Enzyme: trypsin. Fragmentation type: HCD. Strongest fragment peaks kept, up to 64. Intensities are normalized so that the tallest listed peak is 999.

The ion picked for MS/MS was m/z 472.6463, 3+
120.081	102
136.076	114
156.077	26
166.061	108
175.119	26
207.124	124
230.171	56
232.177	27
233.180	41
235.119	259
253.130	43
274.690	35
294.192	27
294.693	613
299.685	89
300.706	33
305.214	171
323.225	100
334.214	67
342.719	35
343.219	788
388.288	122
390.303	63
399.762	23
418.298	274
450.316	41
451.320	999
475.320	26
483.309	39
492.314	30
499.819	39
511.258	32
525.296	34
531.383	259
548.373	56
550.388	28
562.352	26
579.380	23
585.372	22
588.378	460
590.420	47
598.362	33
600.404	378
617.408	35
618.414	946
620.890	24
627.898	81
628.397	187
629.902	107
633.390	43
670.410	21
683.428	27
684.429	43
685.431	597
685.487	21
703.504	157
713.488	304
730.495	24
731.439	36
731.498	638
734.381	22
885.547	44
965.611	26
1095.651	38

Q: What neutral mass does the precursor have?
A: Subtract 1.00728 from the m/z and multiply the result by 3: 1414.917 Da.

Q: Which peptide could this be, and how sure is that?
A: [+304.2071]-LLSLPHK[+304.2071]
How sure: 99%

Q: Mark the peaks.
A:
- 207.124: int. PH-CO
- 235.119: int. PH
- 294.693: y2(2+)
- 305.214: intact tag
- 343.219: y3(2+)
- 390.303: a1
- 399.762: y4(2+)
- 418.298: b1
- 451.320: y1
- 483.309: b6(2+)
- 499.819: y6(2+)
- 531.383: b2
- 588.378: y2
- 590.420: a3
- 600.404: b3-H2O
- 618.414: b3
- 685.431: y3
- 703.504: a4
- 713.488: b4-H2O
- 731.498: b4
- 885.547: y5
- 965.611: b6

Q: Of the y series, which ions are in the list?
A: y1, y2, y3, y4, y5 and y6.

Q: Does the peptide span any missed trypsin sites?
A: The peptide contains none.

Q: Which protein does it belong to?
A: Mitogen-activated protein kinase 1 (Mapk1, P63085), residues 262 to 268; the same sequence is also encoded elsewhere (other genes: 1).